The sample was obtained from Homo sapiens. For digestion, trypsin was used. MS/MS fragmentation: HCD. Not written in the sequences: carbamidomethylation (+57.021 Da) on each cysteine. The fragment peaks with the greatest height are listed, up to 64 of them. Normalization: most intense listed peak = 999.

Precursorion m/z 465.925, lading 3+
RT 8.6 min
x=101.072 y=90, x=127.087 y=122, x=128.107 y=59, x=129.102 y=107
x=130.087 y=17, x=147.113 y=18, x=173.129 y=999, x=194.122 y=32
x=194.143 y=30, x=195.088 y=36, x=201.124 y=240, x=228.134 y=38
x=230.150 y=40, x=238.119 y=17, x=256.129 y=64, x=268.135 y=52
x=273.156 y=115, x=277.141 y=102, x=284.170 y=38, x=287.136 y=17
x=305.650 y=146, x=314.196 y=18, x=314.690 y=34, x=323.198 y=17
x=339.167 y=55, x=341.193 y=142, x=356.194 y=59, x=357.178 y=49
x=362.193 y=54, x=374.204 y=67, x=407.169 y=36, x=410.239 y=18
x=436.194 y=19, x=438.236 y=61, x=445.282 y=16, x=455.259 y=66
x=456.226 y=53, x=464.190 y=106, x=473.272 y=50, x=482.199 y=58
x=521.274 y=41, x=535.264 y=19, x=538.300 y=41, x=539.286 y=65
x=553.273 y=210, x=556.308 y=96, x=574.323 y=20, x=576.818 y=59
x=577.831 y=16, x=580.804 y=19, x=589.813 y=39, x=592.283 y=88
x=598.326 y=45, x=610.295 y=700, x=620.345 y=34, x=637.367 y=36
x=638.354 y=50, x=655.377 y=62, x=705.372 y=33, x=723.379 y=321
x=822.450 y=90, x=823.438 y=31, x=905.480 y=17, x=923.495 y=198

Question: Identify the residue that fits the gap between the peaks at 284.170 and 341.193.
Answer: Gap: 57.023 | Match: glycine (G) | Residue mass: 57.021

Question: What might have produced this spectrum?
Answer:
1. [Carbamyl]-TVTKTVIGPDGHK - 0.95

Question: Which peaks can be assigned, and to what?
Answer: 173.129 internal VT-CO; 610.295 y6; 723.379 y7; 201.124 internal VT; 553.273 y5; 923.495 y9; 305.650 y6^2; 341.193 y3; 129.102 y1-H2O; 277.141 y5^2; 556.308 b5-H2O; 822.450 y8; 592.283 y6-H2O; 455.259 b4-H2O; 655.377 b6-H2O; 576.818 y11^2; 362.193 y7^2; 268.135 y5-H2O^2; 473.272 b4; 230.150 internal TK; 284.170 y2; 228.134 b4-H2O^2; 195.088 internal GH; 407.169 internal PDGH; 705.372 y7-H2O; 574.323 b5; 535.264 y5-H2O; 147.113 y1; 130.087 y1-NH3; 905.480 y9-H2O

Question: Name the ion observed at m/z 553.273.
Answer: m/z 553.273 represents y5, namely the last 5 residues (PDGHK), charge 1+.